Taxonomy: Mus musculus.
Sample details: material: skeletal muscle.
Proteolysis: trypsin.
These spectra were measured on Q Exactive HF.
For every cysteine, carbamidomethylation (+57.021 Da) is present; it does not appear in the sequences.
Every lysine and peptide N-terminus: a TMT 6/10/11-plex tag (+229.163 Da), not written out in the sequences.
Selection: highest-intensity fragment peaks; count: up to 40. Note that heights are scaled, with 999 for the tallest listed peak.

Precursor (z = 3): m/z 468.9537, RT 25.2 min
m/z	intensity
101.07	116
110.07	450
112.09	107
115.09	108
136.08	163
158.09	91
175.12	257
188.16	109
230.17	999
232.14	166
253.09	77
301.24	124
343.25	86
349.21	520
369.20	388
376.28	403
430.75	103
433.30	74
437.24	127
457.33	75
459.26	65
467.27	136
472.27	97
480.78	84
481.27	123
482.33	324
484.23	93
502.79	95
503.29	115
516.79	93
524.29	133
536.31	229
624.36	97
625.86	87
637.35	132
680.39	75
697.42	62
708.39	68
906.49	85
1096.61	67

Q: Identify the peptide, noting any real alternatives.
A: LRPTATCK
Assignment confidence: very high

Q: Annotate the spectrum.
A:
Imm-R-NH3	112.09
tag ion	230.17
b1	343.25
y1	376.28
b2-NH3	482.33
y2	536.31
y3	637.35
y4	708.39
y6	906.49

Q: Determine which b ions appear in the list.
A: b1.